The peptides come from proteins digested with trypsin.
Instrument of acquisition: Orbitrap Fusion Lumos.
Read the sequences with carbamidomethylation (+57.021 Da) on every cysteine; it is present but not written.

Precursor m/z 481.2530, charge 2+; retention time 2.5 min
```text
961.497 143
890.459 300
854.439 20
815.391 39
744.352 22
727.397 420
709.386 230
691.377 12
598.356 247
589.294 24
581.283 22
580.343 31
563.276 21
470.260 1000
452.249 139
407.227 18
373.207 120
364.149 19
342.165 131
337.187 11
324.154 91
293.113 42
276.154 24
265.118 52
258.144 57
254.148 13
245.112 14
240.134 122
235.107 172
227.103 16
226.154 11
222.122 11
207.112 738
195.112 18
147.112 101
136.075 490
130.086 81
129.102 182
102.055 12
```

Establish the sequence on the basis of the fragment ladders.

A precursor at m/z 481.2530 with charge 2+ means a neutral mass of 960.491 Da.

y series, reading in from the C-terminus, initial value water plus a proton (19.018):
y1 147.112: +128.094 = K
y2 276.154: +129.042 = E
y3 373.207: +97.053 = P
y4 470.260: +97.053 = P
y5 598.356: +128.096 = K
y6 727.397: +129.041 = E
y7 890.459: +163.062 = Y
MH+ exceeds the last y ion by 71.04, corresponding to A

We read the b series from the N-terminus, starting from a proton (1.007):
b2 235.107: +234.100 = possibly A + Y, or F + S, or H + P
b3 364.149: +129.042 = E
b5 589.294: +225.145 = possibly K + P
b7 815.391: +226.097 = possibly E + P
Last b -> MH+ - H2O (whole peptide): 128.10 = K

The sequence assigned to this spectrum is AYEKPPEK, and its computed mass is 960.492 Da.

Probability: 99%
Fragment assignments: 147.112 y1, 276.154 y2, 373.207 y3, 470.260 y4, 598.356 y5, 727.397 y6, 890.459 y7, 235.107 b2, 364.149 b3, 589.294 b5, 815.391 b7, 129.102 y1-H2O, 130.086 y1-NH3, 258.144 y2-H2O, 452.249 y4-H2O, 580.343 y5-H2O, 709.386 y6-H2O, 207.112 a2, 961.497 p, 195.112 internal PP, 226.154 internal KP, 227.103 internal PE, 265.118 internal YE-CO, 293.113 internal YE, 324.154 internal PPE, 102.055 imm. E, 136.075 imm. Y